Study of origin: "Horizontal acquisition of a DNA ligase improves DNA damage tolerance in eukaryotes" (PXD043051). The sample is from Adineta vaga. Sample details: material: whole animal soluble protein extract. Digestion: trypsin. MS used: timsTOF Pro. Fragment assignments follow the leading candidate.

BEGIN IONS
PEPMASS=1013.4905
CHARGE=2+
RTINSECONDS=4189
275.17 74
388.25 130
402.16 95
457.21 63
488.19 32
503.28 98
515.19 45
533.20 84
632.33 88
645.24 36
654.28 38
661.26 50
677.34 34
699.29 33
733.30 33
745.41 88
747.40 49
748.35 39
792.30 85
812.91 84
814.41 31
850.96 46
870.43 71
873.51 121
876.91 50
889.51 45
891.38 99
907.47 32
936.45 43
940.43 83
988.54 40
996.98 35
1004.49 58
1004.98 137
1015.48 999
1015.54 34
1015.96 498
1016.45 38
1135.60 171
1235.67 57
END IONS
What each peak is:
| m/z | ion |
|---|---|
| 275.17 | y2 |
| 388.25 | y3 |
| 503.28 | y4 |
| 632.33 | y5 |
| 533.20 | b5 |
| 661.26 | b6 |
| 792.30 | b7 |
| 940.43 | b16++ |
| 515.19 | b5-H2O |
| 1004.49 | precursor-H2O++ |
| 1004.98 | precursor-NH3++ |
Interpretation: AAQDM(ox)QMIFDKVEDIQK - confident
Chemical formula: C86H140N22O30S2
Calculated mass: 2024.9547 Da
Matched intensity: 23%
Bond coverage: 8 of 16
Precursor neutral mass: 2024.966 Da